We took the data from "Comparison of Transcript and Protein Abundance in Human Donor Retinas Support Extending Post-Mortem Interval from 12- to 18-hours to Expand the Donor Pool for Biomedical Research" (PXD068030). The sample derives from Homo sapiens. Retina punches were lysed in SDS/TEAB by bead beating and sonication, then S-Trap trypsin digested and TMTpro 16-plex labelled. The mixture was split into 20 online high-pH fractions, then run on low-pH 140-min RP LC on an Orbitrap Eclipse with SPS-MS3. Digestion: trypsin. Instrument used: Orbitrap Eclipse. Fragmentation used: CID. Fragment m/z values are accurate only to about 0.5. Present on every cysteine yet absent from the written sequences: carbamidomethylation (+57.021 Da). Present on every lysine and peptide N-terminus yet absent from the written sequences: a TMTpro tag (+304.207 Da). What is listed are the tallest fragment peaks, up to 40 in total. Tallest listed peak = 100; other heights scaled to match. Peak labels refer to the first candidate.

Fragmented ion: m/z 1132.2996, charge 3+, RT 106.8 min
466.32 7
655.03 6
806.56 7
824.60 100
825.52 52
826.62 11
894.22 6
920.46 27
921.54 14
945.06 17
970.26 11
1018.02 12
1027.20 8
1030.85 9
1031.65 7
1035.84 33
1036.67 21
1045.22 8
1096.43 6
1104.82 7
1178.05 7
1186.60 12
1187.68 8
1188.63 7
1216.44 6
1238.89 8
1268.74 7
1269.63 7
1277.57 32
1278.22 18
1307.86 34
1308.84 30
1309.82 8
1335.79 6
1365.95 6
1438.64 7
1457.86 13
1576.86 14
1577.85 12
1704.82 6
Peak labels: 824.60 is y4, 1307.86 is y9, 1104.82 is y17^2, 920.46 is b5, 1576.86 is b11, 894.22 is b13^2 +PL, 1186.60 is b19^2, 1035.84 is b16-H2O^2, 1277.57 is b21-H2O^2, 825.52 is y4 isotope, 921.54 is b5 isotope, 1308.84 is y9 isotope, 1577.85 is b11 isotope
Best candidate: DWVTNPGLFNQPLTSLPVSSIPIYK (0.90)
Modified residues: only the fixed ones
Elemental formula: C147[13C]14H250N32[15N]4O43
Monoisotopic mass: 3393.8834 Da
Mass error: -1.9 ppm
Explained intensity: 61%
Bond coverage: 7 of 24
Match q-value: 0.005
Protein: NGFI-A-binding protein 1 (NAB1, Q13506)
Protein's organism: Homo sapiens
Measured neutral mass: 3393.877 Da
Order not shown by the fragments: D1-N5, P6-L8, F9-Q11, P12-L13, T14-L16, P17-S19, S20-I21, P22-K25